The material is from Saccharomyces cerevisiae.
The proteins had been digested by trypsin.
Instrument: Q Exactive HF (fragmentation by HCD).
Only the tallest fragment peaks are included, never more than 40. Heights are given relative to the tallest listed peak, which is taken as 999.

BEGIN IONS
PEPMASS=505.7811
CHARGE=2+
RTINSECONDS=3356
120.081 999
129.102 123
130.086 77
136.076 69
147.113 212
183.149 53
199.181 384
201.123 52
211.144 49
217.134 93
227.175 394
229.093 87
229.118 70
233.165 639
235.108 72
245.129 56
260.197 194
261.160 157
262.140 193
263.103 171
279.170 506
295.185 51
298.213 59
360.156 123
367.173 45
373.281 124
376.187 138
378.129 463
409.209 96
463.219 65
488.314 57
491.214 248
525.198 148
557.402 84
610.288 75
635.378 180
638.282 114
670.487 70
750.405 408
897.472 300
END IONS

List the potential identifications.
IFDFDLIK
Confidence in the match: 0.99

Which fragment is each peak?
- y1, 147.113
- y2, 260.197
- y3, 373.281
- y5, 635.378
- y6, 750.405
- y7, 897.472
- b2, 261.160
- b3, 376.187
- b5, 638.282
- y1-H2O, 129.102
- y1-NH3, 130.086
- a2, 233.165
- a5, 610.288
- int. LI-CO, 199.181
- int. DL-CO, 201.123
- int. LI, 227.175
- int. DL, 229.118
- int. FD-CO, 235.108
- int. FD, 263.103
- int. DFD, 378.129
- int. DFDL, 491.214
- int. FDFD, 525.198
- imm. F, 120.081

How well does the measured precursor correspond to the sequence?
The calculated value is m/z 505.7815, and the resulting error is -0.8 ppm.

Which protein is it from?
Phosphoglucomutase 2 (PGM2, P37012), residues 200 to 207 (other genes whose proteins hold it: 1).

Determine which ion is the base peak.
The identity of the m/z 120.081 peak is imm. F: the immonium ion of phenylalanine.